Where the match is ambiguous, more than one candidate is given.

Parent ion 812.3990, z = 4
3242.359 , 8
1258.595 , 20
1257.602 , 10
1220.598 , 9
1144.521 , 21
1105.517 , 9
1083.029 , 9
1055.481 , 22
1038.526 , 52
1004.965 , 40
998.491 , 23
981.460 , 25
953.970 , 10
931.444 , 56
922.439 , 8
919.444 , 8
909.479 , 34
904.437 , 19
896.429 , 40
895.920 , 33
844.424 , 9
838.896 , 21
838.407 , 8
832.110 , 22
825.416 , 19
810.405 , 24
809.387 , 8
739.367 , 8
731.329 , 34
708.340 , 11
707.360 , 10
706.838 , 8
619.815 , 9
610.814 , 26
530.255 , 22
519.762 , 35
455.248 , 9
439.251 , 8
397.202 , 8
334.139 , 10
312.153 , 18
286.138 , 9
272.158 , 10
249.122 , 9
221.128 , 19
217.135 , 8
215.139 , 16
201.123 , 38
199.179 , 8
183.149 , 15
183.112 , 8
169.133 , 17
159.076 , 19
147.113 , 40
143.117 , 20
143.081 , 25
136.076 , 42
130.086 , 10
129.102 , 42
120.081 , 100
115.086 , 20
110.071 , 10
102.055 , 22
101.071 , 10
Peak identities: 147.113 (y1), 530.255 (y5), 731.329 (y7), 844.424 (y8), 981.460 (y9), 1144.521 (y10), 1257.602 (y11), 707.360 (y13²⁺), 838.407 (y15²⁺), 895.920 (y16²⁺), 931.444 (y17²⁺), 1004.965 (y18²⁺), 1055.481 (y19²⁺), 143.081 (b2), 739.367 (b8), 810.405 (b9), 909.479 (b10), 455.248 (b10²⁺), 1038.526 (b11), 519.762 (b11²⁺), 619.815 (b13²⁺), 129.102 (y1-H2O), 130.086 (y1-NH3), 922.439 (y17-H2O²⁺), 397.202 (b9-NH3²⁺), 610.814 (b13-H2O²⁺), 115.086 (a2), 183.112 (int. VT-H2O), 201.123 (int. VT), 221.128 (int. TF-CO), 249.122 (int. TF), 334.139 (int. FAD), 102.055 (imm(E)), 110.071 (imm(H)), 120.081 (imm(F)), 136.076 (imm(Y)), 896.429 (y16²⁺ isotope)
Assignment: AAAGNKPEAVEVTFADFDGVLYHISNPNGDK (prob. 99%)
Elemental formula: C144H216N38O48; Protein's organism: Homo sapiens; Measured neutral mass: 3245.567 Da; Residues whose order the peaks leave open: A3-E8, F17-D18, G19-V20, S25-N26, P27-D30

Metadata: The material is from Homo sapiens. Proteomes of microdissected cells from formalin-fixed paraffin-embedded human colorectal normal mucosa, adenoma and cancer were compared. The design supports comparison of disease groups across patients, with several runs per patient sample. Sample conditions: material: colorectal tissue, microdissected cells (FFPE); clinical group: normal mucosa. Fragmentation method: HCD.